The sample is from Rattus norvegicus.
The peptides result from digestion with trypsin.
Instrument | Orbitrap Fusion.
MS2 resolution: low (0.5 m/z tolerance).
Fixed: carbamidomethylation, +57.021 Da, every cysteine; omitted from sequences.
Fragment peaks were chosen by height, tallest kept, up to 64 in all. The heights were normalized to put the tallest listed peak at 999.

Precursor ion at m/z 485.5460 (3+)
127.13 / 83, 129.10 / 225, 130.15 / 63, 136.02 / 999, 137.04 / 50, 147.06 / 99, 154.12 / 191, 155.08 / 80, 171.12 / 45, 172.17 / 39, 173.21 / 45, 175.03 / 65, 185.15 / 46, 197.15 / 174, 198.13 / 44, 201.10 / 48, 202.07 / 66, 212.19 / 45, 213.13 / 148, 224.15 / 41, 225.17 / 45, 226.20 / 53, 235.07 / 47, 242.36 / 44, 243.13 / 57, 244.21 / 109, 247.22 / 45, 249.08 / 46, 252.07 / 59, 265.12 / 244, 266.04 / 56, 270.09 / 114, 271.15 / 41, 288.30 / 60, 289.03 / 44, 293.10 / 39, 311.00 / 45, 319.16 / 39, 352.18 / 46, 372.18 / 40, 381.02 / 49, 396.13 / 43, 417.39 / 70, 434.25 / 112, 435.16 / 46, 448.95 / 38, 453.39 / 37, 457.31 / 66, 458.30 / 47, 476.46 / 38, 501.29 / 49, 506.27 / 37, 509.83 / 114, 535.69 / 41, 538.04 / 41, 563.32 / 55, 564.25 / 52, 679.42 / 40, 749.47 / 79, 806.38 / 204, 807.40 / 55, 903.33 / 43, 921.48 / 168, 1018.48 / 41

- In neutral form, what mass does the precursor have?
  The expression (m/z − 1.00728) × 3 evaluates to 1453.616 Da.

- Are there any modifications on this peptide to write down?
  No, none.

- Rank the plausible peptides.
  YESGPDGGEEMRK - 0.99

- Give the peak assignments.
  147.06 → y_1
434.25 → y_3
563.32 → y_4
749.47 → y_6
806.38 → y_7
921.48 → y_8
1018.48 → y_9
509.83 → y_9++
293.10 → b_2
129.10 → y_1-H2O
265.12 → a_2
352.18 → a_3
136.02 → Imm-Y
435.16 → y_3 iso1
807.40 → y_7 iso1

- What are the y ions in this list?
  y1, y3, y4, y6, y7, y8 and y9.

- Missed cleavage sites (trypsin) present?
  1 found, after R12.

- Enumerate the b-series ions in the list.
  b2.

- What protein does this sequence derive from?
  Isoform B of Kinesin light chain 1 (Klc1, P37285-3), residues 532 to 544.